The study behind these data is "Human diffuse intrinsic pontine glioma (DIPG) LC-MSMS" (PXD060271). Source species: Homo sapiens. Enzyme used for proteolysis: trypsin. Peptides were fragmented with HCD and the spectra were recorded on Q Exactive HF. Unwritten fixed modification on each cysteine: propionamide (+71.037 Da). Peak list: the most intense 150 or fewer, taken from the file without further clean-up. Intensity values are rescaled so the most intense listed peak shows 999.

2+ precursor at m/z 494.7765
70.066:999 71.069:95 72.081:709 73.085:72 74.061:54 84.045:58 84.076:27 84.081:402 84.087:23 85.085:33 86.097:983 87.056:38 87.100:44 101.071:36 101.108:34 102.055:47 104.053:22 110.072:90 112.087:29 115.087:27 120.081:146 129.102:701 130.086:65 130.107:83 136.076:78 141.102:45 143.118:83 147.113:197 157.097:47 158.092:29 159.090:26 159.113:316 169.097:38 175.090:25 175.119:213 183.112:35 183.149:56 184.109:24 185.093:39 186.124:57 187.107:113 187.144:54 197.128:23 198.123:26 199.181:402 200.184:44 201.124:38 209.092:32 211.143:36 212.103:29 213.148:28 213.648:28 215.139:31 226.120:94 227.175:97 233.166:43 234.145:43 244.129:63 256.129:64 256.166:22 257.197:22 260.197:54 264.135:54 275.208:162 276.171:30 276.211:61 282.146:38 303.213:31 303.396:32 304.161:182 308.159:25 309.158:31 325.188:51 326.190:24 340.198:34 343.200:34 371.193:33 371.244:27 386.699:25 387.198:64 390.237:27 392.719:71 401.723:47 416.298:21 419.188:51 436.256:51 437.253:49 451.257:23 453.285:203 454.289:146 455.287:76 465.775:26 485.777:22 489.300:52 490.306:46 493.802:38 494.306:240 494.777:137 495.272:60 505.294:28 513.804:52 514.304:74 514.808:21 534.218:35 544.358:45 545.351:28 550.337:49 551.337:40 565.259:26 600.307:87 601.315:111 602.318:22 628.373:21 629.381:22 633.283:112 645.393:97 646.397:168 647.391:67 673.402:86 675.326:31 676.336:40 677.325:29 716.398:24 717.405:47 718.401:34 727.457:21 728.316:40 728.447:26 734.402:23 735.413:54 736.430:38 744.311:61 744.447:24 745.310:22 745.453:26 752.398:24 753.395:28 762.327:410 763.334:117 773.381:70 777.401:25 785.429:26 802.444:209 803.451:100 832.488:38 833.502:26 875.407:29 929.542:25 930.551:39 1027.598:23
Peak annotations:
86.097  immonium L/I
72.081  immonium V
129.102  y1-18
84.081  immonium K-17
159.113  a2
802.444  y6
147.113  y1
494.777  precursor^2
187.107  b2
803.451  y6 isotope
600.307  b5
673.402  y5
130.107  y1-18 isotope
73.085  immonium V isotope
392.719  y6-18^2
130.086  y1-17
84.045  immonium E-18
260.197  y2
102.055  immonium E
401.723  y6^2
87.100  immonium L/I isotope
169.097  b2-18
101.071  immonium Q
101.108  immonium K
85.085  immonium K-17 isotope
112.087  immonium R-17
545.351  y4
785.429  y6-17
451.257  y7^2
485.777  precursor-18^2
First choice: SVEQREIK
Chance of being right: 99%
Runners-up: none found
Modifications: none
Matched intensity: 38%
Cleavages seen: 7 of 7
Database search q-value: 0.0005
Protein: Protein PHTF2 (PHTF2, Q8N3S3)
Position in protein: 61-68
Taxon: Homo sapiens
Residues the ladder does not order: none